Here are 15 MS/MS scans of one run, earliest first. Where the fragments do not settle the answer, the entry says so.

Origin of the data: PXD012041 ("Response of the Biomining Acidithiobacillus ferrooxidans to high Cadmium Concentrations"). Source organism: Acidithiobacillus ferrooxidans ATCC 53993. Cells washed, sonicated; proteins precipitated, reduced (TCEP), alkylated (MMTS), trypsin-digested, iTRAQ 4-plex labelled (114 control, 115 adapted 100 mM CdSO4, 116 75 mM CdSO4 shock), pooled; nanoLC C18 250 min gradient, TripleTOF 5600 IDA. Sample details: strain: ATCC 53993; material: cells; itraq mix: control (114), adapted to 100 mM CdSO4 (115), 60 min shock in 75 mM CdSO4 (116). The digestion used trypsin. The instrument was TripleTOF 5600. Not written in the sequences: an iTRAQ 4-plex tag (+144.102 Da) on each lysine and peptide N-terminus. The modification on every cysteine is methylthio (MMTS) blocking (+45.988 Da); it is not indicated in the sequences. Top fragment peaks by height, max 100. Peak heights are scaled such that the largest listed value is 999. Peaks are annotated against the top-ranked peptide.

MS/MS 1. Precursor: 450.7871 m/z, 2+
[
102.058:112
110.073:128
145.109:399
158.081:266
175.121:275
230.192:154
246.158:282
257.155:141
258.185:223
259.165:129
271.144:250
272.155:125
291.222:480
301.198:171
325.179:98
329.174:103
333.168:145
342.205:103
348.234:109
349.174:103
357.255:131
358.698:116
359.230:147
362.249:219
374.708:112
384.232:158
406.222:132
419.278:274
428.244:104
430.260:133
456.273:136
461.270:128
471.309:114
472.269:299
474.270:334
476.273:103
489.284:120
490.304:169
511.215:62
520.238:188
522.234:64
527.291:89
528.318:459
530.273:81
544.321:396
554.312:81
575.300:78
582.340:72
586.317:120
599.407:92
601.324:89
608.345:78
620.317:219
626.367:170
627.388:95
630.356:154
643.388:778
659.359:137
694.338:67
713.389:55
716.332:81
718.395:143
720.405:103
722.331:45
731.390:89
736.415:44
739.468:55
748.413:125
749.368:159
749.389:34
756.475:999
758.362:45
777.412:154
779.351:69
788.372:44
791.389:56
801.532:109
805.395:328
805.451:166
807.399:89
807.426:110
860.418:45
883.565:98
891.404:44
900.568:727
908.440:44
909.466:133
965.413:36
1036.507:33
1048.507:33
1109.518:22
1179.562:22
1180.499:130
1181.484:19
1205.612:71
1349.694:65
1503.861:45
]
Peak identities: 643.388 [y6], 528.318 [b4], 145.109 [cleaved tag], 544.321 [y5], 175.121 [y1], 626.367 [y6-NH3], 471.309 [b3], 627.388 [b5], 527.291 [y5-NH3]
Top hit: LVNGVVR (confidence 90%)
From protein: Argininosuccinate synthase (argG, A0A2W1KJF1)
Taxon: Acidithiobacillus ferrooxidans

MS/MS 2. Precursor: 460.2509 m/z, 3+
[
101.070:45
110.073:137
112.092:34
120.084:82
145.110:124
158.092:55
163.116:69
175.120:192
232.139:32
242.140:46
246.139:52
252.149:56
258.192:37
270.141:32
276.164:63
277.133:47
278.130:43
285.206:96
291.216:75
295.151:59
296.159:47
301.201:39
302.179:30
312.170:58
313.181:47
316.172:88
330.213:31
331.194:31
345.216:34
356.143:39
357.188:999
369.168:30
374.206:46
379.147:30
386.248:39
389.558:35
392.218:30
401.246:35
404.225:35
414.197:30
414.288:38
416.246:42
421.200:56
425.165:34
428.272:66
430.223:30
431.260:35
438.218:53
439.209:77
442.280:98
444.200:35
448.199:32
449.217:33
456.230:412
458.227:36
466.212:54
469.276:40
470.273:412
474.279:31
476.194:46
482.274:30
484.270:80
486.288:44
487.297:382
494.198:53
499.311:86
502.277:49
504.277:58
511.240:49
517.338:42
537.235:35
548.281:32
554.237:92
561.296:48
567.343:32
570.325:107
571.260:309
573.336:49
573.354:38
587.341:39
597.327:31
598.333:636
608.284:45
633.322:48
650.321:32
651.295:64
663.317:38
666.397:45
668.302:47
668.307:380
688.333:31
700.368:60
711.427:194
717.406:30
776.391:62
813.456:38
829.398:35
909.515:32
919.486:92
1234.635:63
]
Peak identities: 357.188 [b2], 598.333 [b4], 456.230 [y4], 470.273 [b3], 668.307 [y6], 571.260 [y5], 711.427 [b5], 175.120 [y1], 110.073 [imm. H], 145.110 [cleaved tag], 442.280 [a3], 554.237 [y5-NH3], 439.209 [y4-NH3], 651.295 [y6-NH3], 295.151 [y2-NH3], 158.092 [y1-NH3], 494.198 [internal PDGSH], 438.218 [y4-H2O], 101.070 [imm. Q]
Top hit: PDIQLPDGSHR (confidence 95%)
From protein: Threonine--tRNA ligase (thrS, B5EN57)
Taxon: Acidithiobacillus ferrooxidans

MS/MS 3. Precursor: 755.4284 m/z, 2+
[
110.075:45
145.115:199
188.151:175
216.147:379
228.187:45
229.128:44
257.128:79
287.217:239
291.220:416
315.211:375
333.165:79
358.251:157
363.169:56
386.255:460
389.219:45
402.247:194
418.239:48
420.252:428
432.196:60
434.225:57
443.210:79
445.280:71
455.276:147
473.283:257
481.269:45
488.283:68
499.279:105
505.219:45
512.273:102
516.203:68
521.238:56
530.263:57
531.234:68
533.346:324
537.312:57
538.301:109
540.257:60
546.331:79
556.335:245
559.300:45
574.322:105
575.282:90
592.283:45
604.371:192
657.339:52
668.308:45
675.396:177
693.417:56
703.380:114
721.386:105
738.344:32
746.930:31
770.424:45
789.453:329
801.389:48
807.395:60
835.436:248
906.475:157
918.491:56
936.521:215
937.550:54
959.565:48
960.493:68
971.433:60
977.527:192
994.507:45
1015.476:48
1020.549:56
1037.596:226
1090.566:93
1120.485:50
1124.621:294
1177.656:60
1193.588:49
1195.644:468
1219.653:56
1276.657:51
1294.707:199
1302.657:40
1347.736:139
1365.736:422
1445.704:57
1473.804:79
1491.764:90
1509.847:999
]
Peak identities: no assignments
Top hit: unassigned

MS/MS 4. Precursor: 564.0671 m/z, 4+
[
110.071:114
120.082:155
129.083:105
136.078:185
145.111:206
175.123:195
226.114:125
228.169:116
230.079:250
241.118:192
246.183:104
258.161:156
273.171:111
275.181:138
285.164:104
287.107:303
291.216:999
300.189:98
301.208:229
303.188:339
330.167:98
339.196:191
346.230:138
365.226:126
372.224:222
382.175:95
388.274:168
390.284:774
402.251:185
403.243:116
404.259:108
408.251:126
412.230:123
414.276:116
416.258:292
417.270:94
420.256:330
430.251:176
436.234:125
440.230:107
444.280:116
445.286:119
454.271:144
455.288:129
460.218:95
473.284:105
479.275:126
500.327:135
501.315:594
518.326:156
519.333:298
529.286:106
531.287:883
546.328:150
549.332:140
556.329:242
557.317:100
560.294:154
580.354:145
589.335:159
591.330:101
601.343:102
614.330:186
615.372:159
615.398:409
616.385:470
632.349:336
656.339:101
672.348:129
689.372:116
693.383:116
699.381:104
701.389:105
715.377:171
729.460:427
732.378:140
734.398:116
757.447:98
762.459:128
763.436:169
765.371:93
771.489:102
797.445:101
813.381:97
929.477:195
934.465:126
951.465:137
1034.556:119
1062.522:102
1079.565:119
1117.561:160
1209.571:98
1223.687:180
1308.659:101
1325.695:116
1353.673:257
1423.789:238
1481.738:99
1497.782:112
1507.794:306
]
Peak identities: 291.216 [y1], 388.274 [y2], 589.335 [y5], 120.082 [imm. F], 445.286 [y3], 444.280 [b2], 591.330 [b3]
Top hit: LWFSSRPAGQFSRSGGPK (confidence 35%)

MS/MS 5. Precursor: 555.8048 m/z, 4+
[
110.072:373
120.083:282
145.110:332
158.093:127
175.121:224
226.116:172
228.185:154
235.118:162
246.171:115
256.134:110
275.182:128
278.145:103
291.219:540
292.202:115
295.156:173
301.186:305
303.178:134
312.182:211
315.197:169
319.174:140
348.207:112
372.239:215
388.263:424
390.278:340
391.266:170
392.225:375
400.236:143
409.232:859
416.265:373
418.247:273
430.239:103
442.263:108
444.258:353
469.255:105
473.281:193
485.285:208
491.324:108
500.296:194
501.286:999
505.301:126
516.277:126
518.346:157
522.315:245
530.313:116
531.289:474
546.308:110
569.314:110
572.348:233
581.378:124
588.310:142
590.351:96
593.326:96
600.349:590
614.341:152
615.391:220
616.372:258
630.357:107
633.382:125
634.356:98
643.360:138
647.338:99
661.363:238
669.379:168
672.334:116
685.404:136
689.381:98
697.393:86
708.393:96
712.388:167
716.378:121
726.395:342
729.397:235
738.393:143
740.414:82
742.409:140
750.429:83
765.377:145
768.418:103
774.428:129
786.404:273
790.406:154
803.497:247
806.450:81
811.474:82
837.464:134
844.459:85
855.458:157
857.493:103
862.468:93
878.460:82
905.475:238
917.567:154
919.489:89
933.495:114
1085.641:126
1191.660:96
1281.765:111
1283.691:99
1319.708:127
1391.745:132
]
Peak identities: 531.289 [y5], 110.072 [imm. H], 416.265 [y4], 145.110 [cleaved tag], 175.121 [y1], 500.296 [b3], 400.236 [b5 2+], 303.178 [y3], 158.093 [y1-NH3], 740.414 [y7-H2O]
Top hit: RQALWDALAHRLNDIAGR (confidence 50%)

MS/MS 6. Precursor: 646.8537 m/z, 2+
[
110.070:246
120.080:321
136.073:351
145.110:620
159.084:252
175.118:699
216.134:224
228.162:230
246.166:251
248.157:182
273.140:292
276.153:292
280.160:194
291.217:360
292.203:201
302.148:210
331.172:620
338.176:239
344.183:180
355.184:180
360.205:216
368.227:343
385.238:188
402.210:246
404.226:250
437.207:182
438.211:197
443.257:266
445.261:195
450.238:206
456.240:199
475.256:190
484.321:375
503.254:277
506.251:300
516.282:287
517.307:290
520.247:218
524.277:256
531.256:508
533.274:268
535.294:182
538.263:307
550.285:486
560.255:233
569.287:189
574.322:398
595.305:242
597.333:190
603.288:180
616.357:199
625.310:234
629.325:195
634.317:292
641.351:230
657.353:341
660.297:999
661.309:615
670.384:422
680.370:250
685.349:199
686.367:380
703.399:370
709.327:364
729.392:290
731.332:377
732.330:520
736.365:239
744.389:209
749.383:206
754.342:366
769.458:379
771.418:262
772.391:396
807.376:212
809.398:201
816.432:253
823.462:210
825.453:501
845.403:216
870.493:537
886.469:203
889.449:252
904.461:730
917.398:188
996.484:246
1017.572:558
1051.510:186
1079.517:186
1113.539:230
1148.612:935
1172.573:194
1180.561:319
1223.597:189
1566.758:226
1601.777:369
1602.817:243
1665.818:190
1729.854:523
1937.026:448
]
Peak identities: 175.118 [y1], 145.110 [cleaved tag], 1017.572 [y9], 870.493 [y8], 670.384 [y6], 769.458 [y7], 484.321 [y4], 368.227 [y3-NH3], 120.080 [imm. F], 506.251 [b3-H2O], 276.153 [b1], 809.398 [b6], 385.238 [y7 2+], 248.157 [a1]
Top hit: MFTVGEVPLR (confidence 80%)

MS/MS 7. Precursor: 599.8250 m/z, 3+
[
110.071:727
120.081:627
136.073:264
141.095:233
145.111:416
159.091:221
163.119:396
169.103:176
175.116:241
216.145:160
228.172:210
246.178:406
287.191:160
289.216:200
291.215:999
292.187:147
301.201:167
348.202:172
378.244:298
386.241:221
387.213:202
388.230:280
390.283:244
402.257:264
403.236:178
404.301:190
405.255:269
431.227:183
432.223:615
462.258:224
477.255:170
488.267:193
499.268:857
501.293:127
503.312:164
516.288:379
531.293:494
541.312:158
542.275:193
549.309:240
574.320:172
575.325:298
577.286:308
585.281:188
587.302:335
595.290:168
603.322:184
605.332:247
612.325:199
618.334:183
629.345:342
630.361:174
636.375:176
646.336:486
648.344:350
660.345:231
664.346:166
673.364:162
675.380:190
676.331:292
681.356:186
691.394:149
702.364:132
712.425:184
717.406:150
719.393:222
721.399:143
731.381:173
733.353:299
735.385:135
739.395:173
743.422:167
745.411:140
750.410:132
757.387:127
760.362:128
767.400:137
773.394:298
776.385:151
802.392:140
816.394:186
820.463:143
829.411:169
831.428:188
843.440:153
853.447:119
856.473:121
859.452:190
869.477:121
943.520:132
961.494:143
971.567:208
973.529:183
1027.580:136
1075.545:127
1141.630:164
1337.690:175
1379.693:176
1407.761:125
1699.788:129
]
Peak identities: no assignments
Top hit: unidentified

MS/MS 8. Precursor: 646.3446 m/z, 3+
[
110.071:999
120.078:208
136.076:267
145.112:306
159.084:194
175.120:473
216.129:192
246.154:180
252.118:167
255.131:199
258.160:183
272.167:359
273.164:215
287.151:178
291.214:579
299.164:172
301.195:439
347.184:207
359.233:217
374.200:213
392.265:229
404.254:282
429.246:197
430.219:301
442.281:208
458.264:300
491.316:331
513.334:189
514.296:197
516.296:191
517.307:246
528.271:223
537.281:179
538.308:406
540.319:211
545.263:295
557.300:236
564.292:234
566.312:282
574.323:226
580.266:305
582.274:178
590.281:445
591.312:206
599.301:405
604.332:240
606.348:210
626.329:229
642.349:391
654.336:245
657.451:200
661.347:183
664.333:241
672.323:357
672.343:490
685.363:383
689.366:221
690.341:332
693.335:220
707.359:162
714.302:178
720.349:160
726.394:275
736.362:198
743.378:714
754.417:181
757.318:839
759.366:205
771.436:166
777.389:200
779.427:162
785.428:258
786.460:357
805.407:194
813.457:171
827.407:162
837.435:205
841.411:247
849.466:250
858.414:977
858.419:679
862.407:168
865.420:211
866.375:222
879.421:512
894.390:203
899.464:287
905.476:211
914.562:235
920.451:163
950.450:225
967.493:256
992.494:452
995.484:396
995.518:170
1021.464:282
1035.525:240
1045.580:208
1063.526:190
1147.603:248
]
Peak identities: 110.071 [imm. H], 291.214 [y1], 642.349 [b11 2+], 672.323 [b4], 899.464 [b7], 654.336 [y4], 557.300 [b3], 392.265 [y2], 273.164 [b1], 120.078 [imm. F], 995.518 [b8-NH3]
Top hit: QFHDAVGLTGICITK (confidence 45%)

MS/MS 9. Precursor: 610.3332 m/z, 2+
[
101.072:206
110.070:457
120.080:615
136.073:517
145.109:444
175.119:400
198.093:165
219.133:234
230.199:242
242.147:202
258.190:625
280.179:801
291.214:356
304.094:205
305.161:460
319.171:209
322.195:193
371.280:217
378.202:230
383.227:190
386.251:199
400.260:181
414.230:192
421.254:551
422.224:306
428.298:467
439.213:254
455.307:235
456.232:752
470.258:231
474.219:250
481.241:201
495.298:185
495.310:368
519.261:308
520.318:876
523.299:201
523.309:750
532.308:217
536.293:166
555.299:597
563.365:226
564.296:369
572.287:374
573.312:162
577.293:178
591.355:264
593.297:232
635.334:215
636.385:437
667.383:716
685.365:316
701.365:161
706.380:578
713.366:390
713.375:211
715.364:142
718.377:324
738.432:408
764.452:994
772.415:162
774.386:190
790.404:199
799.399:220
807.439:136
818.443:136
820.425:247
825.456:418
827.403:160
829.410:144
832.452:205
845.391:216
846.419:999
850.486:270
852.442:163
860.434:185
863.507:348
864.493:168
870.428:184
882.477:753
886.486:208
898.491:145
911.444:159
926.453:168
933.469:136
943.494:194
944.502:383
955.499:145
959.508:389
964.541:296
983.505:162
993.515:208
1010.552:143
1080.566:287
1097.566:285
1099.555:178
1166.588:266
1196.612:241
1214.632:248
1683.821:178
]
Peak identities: no assignments
Top hit: no confident match

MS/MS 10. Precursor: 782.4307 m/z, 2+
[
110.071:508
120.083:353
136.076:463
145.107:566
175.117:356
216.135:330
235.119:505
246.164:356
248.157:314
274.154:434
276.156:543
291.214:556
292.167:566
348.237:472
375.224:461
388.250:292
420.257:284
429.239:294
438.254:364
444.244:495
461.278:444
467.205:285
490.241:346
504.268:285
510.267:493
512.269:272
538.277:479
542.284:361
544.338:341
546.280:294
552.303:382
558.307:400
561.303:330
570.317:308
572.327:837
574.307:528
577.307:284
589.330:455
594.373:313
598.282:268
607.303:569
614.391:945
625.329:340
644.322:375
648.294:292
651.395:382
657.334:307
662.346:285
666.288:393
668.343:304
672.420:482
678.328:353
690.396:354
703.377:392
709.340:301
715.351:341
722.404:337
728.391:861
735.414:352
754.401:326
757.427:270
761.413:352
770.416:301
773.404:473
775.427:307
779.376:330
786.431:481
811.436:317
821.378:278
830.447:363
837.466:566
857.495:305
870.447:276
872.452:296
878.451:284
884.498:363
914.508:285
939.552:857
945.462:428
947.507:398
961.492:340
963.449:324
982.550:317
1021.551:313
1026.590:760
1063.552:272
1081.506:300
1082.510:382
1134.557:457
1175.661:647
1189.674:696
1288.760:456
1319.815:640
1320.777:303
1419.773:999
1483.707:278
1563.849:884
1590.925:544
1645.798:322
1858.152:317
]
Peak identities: no assignments
Top hit: none found

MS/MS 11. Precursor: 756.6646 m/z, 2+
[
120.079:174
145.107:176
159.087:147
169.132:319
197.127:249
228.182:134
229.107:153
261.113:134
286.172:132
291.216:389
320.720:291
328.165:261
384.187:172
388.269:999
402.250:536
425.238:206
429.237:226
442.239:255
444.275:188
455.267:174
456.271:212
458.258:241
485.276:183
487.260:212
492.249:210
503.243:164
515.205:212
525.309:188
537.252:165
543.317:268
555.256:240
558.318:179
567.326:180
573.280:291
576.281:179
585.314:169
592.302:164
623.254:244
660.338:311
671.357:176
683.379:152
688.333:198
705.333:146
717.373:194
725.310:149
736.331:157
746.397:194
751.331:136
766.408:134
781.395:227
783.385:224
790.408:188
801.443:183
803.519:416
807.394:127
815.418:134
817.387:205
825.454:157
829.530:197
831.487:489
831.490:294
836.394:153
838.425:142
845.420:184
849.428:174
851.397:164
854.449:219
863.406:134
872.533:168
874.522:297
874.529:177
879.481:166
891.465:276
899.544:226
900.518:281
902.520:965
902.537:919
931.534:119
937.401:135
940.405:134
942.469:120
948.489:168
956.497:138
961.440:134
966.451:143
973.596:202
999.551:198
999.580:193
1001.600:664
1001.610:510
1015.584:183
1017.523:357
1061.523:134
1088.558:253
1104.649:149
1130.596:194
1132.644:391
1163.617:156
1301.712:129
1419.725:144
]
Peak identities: no assignments
Top hit: unidentified

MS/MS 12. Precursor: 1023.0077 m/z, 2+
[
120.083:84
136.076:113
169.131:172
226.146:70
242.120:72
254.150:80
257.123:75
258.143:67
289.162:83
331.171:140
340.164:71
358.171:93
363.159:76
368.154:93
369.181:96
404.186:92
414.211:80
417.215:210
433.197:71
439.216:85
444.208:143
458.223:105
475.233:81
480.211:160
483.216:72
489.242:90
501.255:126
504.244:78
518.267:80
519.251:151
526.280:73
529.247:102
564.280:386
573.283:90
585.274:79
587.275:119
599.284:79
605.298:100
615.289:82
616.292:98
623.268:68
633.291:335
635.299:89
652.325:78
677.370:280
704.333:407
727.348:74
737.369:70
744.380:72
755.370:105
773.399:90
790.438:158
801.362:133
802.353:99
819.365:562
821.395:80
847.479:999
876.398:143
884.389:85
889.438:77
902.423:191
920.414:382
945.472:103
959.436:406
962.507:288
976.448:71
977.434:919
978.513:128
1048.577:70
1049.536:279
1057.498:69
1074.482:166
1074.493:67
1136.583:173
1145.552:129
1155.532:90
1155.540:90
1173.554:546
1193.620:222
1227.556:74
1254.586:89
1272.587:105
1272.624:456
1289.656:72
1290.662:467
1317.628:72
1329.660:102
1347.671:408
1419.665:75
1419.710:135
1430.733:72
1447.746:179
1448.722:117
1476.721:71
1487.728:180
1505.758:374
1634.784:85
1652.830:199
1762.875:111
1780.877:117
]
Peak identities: no assignments
Top hit: no confident match

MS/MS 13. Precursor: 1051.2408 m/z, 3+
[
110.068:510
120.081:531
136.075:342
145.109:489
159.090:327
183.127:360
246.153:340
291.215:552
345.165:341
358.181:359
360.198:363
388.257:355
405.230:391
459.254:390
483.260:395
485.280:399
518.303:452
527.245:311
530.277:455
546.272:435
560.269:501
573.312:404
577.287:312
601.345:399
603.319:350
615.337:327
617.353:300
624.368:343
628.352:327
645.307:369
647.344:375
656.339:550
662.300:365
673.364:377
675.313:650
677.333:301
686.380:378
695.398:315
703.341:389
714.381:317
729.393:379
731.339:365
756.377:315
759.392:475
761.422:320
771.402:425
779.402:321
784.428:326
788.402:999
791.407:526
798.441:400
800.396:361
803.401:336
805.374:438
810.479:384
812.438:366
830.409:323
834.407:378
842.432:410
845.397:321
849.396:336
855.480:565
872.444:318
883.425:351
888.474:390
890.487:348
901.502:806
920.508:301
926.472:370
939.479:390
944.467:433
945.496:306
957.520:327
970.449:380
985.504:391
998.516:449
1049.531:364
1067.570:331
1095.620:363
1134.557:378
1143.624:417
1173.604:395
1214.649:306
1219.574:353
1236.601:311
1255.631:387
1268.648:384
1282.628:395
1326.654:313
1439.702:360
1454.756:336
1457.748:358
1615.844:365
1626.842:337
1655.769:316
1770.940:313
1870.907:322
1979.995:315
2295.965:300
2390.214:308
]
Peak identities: no assignments
Top hit: no reliable match

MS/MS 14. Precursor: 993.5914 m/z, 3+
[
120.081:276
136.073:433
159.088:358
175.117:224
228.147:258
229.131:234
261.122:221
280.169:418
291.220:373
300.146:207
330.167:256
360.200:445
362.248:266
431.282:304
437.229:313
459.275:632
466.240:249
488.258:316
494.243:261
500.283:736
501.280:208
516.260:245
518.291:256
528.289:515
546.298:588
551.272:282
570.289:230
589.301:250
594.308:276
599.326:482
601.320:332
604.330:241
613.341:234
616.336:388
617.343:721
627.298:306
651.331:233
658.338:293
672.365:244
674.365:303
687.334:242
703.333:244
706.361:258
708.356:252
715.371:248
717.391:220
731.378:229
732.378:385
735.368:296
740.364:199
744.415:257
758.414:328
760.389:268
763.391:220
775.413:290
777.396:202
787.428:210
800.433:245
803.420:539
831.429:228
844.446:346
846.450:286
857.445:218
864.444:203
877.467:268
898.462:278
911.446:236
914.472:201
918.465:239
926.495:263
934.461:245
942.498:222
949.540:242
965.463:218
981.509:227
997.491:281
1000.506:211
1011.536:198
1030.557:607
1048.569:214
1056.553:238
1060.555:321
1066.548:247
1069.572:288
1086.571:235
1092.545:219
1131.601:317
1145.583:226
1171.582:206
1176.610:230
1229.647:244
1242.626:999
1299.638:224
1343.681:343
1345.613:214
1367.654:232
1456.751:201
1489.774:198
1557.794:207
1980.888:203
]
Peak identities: no assignments
Top hit: unassigned

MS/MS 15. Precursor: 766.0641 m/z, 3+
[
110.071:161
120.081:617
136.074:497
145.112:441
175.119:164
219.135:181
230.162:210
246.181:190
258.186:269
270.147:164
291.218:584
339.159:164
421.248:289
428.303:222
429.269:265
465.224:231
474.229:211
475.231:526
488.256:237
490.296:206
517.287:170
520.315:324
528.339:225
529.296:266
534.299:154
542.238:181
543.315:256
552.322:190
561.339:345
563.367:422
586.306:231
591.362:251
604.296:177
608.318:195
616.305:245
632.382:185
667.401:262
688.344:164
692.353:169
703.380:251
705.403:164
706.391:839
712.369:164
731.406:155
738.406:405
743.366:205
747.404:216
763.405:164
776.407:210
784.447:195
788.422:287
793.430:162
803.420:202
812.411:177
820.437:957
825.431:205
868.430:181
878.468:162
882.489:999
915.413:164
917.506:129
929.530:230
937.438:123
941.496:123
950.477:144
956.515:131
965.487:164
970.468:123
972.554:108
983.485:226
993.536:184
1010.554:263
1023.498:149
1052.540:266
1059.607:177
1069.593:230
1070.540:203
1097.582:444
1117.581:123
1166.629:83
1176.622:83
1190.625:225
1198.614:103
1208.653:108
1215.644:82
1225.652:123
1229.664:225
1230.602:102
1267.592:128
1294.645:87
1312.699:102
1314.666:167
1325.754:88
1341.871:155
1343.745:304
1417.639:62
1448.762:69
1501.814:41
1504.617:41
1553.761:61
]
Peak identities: no assignments
Top hit: unknown